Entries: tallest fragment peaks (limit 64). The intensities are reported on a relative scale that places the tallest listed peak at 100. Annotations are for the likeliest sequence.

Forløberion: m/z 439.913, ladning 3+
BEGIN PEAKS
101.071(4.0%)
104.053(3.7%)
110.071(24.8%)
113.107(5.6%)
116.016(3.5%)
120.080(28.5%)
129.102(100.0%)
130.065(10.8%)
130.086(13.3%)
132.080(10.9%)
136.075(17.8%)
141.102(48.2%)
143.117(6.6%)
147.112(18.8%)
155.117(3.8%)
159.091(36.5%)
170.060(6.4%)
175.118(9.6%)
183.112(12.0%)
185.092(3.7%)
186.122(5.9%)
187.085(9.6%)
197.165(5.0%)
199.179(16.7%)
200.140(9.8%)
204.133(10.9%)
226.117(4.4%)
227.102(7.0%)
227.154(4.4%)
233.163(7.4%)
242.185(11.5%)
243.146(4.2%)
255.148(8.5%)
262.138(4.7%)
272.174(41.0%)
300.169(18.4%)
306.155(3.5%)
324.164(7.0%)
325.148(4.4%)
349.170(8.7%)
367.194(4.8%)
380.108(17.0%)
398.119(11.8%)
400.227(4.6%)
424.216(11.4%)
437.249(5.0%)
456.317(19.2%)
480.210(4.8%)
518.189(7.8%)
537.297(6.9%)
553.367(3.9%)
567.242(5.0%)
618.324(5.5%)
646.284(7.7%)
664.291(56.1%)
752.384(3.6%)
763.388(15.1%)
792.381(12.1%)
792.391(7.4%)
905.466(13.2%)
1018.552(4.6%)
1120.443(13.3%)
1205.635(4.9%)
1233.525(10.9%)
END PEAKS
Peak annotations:
- 147.112: y1
- 262.138: y2
- 349.170: y3
- 480.210: y4
- 567.242: y5
- 664.291: y6
- 792.391: y7
- 905.466: y8
- 1018.552: y9
- 300.169: b2
- 129.102: y1-H2O
- 130.086: y1-NH3
- 646.284: y6-H2O
- 272.174: a2
- 518.189: internal-PSMSD
- 104.053: immonium M
- 159.091: immonium W
Top candidate: IWILKPSMSDK
Match confidence: 0.99
Mods: none
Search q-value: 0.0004
Protein match: Tubulin tyrosine ligase (DASC09_031420, A0AAV5QM04)
Protein positions: 141-151
Measured neutral mass: 1316.717 Da
Order taken from the database: I1-W2

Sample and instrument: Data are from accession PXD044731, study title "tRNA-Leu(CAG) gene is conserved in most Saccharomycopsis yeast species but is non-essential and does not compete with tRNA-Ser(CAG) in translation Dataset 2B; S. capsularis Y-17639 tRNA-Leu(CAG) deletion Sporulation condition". organism=Saccharomycopsis capsularis. Experimental condition: strain: NRRL Y-17639; genotype: tRNA-Leu(CAG) deletion; material: cells; treatment: sporulation condition; medium: YM agar; time: 24 days at 25 °C. The proteins had been digested by trypsin. The experiment used Q Exactive as its mass spectrometer. The software merged each recognised isotope cluster into one peak at charge 1.